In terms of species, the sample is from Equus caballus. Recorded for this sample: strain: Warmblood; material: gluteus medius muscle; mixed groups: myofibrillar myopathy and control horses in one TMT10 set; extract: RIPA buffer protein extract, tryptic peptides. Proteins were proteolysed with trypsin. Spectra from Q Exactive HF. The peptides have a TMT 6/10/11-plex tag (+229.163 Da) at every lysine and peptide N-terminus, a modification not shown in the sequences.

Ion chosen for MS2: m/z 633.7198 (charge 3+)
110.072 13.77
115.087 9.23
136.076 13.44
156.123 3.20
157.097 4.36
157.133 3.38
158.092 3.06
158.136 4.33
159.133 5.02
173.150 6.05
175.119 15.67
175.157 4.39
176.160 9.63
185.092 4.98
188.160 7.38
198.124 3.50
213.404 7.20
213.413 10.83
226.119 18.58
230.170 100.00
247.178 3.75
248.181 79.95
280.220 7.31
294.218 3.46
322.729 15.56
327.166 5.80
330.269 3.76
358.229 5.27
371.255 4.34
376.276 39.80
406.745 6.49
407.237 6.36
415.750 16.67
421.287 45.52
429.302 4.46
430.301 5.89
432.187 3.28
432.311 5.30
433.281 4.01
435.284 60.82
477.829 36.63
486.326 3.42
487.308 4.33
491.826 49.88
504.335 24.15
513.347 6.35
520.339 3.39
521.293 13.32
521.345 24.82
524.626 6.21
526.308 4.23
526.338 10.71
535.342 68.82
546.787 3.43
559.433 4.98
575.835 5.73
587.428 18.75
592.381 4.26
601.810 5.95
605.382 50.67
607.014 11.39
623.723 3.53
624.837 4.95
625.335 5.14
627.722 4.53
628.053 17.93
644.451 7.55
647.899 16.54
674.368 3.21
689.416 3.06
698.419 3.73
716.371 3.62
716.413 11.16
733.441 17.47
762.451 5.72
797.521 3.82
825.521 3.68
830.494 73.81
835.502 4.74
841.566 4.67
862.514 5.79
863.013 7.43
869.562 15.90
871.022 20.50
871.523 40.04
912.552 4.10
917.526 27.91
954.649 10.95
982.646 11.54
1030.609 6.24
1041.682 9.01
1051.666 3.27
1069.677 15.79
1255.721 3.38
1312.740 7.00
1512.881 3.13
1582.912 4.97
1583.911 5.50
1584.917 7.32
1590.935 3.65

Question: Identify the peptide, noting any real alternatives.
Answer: KGPQLSPQTQK, probability 0.99

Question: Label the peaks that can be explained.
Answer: y1 376.28, y2 504.34, y3 605.38, y4 733.44, y5 830.49, y5^2 415.75, y6 917.53, y7 1030.61, y9 1255.72, y10 1312.74, b1 587.43, b1^2 294.22, b2 644.45, b2^2 322.73, b3^2 371.26, b4 869.56, b4^2 435.28, b5 982.65, b5^2 491.83, b6 1069.68, b6^2 535.34, b8^2 647.90, b9^2 698.42, b10^2 762.45, y2-H2O 486.33, y2-NH3 487.31, y4-NH3 716.41, y5-H2O^2 406.75, y5-NH3^2 407.24, b6-H2O 1051.67, b6-H2O^2 526.34, b9-H2O^2 689.42, a1 559.43, a4 841.57, a5 954.65, a6 1041.68, precursor-H2O^3 627.72, precursor-NH3^3 628.05, internal SP-CO 157.10, internal SP 185.09, internal PQ-CO 198.12, internal PQ 226.12, internal PQT 327.17, tag ion 230.17

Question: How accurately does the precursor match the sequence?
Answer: Computed m/z 633.7259, giving -9.6 ppm error.

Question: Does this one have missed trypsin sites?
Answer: The count is 1, after K1.